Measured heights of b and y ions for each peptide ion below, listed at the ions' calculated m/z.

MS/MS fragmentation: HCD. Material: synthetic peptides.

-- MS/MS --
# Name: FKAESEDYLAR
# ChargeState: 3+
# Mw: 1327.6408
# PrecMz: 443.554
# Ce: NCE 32
m/z          rel. int.    Annotation
175.119      38           y1
180.124      4            y3^2
246.156      86           y2
261.655      4            y4^2
276.171      15           b2
282.145      2            b5^2
346.666      2            b6^2
347.208      6            b3
359.240      100          y3
404.180      2            b7^2
476.250      6            b4
522.303      53           y4
527.246      2            y9^2
563.282      6            b5
591.293      2            y10^2
637.330      39           y5
692.325      3            b6
766.373      2            y6
807.352      14           b7
853.405      3            y7
970.415      2            b8

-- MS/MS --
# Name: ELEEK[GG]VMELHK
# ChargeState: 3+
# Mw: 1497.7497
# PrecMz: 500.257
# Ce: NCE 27
m/z          rel. int.    Annotation
147.113      14           y1
243.134      8            b2
284.172      13           y2
329.173      19           y5^2
372.182      9            b5^2
378.707      11           y6^2
397.256      18           y3
526.298      44           y4
564.297      18           y8^2
628.819      39           y9^2
657.339      100          y5
685.361      11           y10^2
756.407      29           y6

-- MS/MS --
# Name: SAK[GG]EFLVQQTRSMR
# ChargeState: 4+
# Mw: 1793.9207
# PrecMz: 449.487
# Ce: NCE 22
m/z          rel. int.    Annotation
159.076      4            b2
175.119      2            y1
265.632      2            b4^2
325.674      4            y5^2
335.847      6            y8^3
339.166      3            b5^2
373.541      2            y9^3
389.703      6            y6^2
395.708      3            b6^2
401.214      3            b3
422.564      3            y10^3
453.732      62           y7^2
503.267      100          y8^2
530.257      5            b4
546.291      15           y12^3
559.809      43           y9^2
569.970      2            y13^3
633.343      12           y10^2
677.325      12           b5
697.864      3            y11^2
790.409      10           b6

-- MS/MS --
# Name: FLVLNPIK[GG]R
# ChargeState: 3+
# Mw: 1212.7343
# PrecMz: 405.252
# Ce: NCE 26
m/z          rel. int.    Annotation
175.119      9            y1
261.160      47           b2
314.200      64           y4^2
360.228      30           b3
371.222      13           y5^2
417.257      90           y2
427.764      6            y6^2
473.312      9            b4
477.298      3            y7^2
530.341      18           y3
533.840      2            y8^2
587.355      20           b5
627.394      100          y4
684.408      9            b6
741.437      48           y5
797.492      2            b7
854.521      13           y6